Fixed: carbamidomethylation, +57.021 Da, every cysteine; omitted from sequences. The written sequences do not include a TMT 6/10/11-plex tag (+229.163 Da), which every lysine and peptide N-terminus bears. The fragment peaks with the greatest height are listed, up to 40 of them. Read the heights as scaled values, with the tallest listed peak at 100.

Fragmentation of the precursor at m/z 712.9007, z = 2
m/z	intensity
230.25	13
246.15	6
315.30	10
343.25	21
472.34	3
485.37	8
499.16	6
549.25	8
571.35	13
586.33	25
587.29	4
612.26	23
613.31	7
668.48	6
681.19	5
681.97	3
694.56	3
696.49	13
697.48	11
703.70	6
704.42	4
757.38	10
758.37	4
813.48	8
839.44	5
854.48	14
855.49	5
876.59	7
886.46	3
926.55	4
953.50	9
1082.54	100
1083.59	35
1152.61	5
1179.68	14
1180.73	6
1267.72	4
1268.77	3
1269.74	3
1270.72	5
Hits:
- IPVEGEVPEAR (prob. 99%)
Calculated mass: 1423.7874 Da; Share of listed intensity explained: 58%; Bonds covered: 6 of 10; From protein: tRNA wybutosine-synthesizing protein 4 (LCMT2, O60294); Taxon: Homo sapiens
Marked peaks: 1082.54 y10, 1083.59 y10 isotope, 343.25 b1, 854.48 b6, 1179.68 b9, 571.35 y5, 315.30 a1, 757.38 y7, 953.50 b7, 1180.73 b9 isotope, 668.48 b4, 246.15 y2, 855.49 b6 isotope, 758.37 y7 isotope, 472.34 y4, 886.46 y8

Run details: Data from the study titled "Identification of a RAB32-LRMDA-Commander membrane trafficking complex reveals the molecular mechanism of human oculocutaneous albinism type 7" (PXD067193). The sample under study is from Homo sapiens. Experimental condition: material: GFP-trap pulldown from cultured cells; treatment: GFP-trap pull-down; method: TMT 10plex, high-pH fractionated, SPS-MS3, Proteome Discoverer result file. Enzyme: trypsin. The experiment used CID for fragmentation. Fragment tolerance: 0.5 m/z.